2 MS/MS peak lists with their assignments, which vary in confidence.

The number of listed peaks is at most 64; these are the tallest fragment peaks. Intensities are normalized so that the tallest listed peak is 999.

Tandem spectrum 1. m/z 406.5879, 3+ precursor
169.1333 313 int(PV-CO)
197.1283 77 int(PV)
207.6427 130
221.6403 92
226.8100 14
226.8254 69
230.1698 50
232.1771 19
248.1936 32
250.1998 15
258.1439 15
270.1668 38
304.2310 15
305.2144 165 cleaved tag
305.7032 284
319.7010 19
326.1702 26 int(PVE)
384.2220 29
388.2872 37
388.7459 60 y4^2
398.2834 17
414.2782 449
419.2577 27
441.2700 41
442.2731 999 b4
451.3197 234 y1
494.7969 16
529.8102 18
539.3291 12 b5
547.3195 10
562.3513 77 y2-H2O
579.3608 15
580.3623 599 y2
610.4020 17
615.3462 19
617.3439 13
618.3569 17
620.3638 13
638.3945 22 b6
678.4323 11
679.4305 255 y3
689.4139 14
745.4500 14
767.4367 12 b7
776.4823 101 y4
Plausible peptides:
- LSIQPVEK(tmtpro) [0.65]
- anything else [0.35]

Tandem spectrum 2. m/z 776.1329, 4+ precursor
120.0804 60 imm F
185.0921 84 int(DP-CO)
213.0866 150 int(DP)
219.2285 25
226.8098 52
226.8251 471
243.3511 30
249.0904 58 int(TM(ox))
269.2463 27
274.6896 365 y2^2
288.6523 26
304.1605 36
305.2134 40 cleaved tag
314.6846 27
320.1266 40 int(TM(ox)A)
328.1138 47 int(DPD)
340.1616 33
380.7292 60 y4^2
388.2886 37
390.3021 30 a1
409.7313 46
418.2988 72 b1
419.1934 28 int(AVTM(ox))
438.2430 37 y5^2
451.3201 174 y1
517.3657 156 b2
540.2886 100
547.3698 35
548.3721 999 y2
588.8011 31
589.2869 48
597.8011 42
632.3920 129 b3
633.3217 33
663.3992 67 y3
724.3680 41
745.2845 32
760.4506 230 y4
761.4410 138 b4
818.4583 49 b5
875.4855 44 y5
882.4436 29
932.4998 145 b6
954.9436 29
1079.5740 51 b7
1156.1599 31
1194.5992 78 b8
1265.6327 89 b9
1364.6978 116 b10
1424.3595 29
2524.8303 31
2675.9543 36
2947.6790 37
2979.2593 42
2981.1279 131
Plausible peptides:
- (tmtpro)-LVDEGNFDAVTM(ox)AWGGGSVDPDPK(tmtpro) [0.55]
- (tmtpro)-LVDEGNFDAVTMAW(ox)GGGSVDPDPK(tmtpro) [0.35]

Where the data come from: Enzymatic digestion was performed using trypsin. Mass spectrometer used: Orbitrap Fusion Lumos.